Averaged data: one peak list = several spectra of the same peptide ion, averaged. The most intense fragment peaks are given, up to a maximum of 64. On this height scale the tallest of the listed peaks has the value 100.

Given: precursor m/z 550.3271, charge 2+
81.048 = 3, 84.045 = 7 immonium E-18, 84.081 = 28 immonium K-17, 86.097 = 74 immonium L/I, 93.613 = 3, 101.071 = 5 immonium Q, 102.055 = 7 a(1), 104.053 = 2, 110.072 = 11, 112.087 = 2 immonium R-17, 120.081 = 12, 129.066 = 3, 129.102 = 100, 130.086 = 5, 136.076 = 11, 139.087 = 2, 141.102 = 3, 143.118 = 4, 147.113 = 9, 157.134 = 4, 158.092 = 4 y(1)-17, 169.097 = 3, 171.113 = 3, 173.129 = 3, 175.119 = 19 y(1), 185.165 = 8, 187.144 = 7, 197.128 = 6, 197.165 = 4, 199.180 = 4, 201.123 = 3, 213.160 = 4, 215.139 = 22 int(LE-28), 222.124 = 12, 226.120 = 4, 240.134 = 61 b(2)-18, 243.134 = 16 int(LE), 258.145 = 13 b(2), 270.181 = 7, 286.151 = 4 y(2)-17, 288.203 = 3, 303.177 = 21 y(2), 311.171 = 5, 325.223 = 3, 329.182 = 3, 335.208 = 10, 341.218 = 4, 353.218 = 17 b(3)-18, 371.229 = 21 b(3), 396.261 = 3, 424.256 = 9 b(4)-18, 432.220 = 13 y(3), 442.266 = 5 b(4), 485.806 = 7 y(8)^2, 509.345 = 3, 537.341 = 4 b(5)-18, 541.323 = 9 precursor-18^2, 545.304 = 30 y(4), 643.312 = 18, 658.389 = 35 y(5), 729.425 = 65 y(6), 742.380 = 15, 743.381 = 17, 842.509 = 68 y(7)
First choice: EKLALLEQR (very high, 99%)
Molecular formula: C48H86N14O15
Calculated monoisotopic mass: 1098.6397 Da
Matched intensity: 64%
Bonds covered: 8 of 8
Order not fixed by the main ion series: none

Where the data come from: Origin (species): Escherichia coli. Fragmentation mode: HCD.